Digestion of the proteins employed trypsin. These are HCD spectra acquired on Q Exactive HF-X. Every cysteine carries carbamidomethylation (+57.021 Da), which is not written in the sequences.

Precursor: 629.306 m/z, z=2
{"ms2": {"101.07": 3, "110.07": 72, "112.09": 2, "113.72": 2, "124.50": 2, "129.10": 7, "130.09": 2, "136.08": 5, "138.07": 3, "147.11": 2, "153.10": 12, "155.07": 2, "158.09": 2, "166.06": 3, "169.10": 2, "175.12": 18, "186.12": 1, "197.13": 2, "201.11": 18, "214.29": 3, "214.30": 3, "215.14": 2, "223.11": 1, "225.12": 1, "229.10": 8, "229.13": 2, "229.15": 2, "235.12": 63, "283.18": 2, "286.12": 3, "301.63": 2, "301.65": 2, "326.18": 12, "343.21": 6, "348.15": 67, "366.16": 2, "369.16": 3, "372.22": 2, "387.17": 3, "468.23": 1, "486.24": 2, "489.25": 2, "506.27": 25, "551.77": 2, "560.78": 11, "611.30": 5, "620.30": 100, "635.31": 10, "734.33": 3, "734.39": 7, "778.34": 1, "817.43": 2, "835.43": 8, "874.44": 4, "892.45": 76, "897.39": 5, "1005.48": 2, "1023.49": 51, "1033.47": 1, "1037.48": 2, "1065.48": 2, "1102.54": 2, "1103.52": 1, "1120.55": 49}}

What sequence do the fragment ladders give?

Precursor neutral mass is 1256.597 Da (m/z 629.306, charge state 2+).

y ladder, read from the C-terminal end, beginning with water plus a proton (19.018):
y1 175.12: +156.10 = R
y3 343.21: +168.09 = possibly A + P
y4 506.27: +163.06 = Y
y5 635.31: +129.04 = E
y6 734.39: +99.08 = V
y7 835.43: +101.04 = T
y8 892.45: +57.02 = G
y9 1023.49: +131.04 = M
y10 1120.55: +97.06 = P
Subtract the last y ion from the whole peptide (MH+): 137.05 = H

b series, read from the N-terminus, starting from a proton (1.007):
b2 235.12: +234.11 = possibly A + Y, or F + S, or H + P
b3 366.16: +131.04 = M

From these steps alone: HPMGTVEY<168.09>R.

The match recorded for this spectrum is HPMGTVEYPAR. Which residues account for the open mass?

168.09 Da is PA, whose residues add up to 168.090.
Calculated mass 1256.597 Da; observed 1256.597 Da.

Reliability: 0.99
Explained peaks:
- imm. H, 110.07
- imm. R-NH3, 112.09
- imm. Y, 136.08
- y_1-NH3, 158.09
- int. PA, 169.10
- y_1, 175.12
- int. PM-CO, 201.11
- int. PM, 229.10
- y_2-NH3, 229.13
- b_2, 235.12
- int. PMG, 286.12
- y_3-NH3, 326.18
- y_3, 343.21
- b_3-H2O, 348.15
- b_3, 366.16
- int. PMGT, 387.17
- int. PMGTV, 486.24
- y_4-NH3, 489.25
- y_4, 506.27
- y_10-H2O^2, 551.77
- y_10^2, 560.78
- precursor-H2O^2, 620.30
- y_5, 635.31
- b_7-H2O, 734.33
- y_6, 734.39
- y_7-H2O, 817.43
- y_7, 835.43
- y_8-H2O, 874.44
- y_8, 892.45
- b_8-H2O, 897.39
- y_9-H2O, 1005.48
- y_9, 1023.49
- b_10-H2O, 1065.48
- y_10-H2O, 1102.54
- y_10-NH3, 1103.52
- y_10, 1120.55